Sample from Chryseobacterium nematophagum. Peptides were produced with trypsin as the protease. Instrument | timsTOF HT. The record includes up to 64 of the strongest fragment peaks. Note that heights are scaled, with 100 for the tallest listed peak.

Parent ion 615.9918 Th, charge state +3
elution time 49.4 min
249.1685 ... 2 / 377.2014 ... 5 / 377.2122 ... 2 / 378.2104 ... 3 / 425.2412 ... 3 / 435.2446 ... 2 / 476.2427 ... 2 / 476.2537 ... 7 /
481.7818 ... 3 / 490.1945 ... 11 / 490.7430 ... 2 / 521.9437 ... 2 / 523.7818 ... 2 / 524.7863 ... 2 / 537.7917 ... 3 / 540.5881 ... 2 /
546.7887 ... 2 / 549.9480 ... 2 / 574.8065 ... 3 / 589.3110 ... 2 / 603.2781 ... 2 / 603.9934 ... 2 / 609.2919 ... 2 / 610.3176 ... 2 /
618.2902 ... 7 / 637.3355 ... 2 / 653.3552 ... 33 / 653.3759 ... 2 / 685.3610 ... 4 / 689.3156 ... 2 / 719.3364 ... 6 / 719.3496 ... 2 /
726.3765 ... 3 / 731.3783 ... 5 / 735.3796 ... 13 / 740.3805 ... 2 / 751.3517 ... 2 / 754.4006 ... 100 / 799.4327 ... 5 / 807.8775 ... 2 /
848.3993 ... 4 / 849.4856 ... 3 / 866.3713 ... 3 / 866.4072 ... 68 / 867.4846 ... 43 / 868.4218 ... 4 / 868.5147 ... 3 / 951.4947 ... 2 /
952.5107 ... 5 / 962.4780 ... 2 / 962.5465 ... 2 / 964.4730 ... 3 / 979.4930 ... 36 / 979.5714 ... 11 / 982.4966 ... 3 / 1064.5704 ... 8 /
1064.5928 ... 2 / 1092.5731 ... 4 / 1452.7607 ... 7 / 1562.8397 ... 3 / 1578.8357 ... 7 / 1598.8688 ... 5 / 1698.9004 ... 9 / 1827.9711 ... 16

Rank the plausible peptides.
FTKPYGGN(deam)ILTYLTEK, 0.95

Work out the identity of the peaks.
377.2014 y3, 425.2412 y7-18(2+), 481.7818 y8-18(2+), 490.1945 internal PYGGN(deam), 537.7917 b10-18(2+), 546.7887 b10(2+), 603.2781 internal PYGGN(deam)I, 610.3176 prec-17(3+), 637.3355 b5, 653.3552 y5, 726.3765 b13-18(2+), 735.3796 b13(2+), 754.4006 y6, 799.4327 y14(2+), 848.3993 b8-18, 849.4856 y7-18, 866.4072 b8, 867.4846 y7, 951.4947 a9, 962.5465 y8-18, 979.4930 b9, 1092.5731 b10, 1452.7607 b13-17, 1698.9004 y15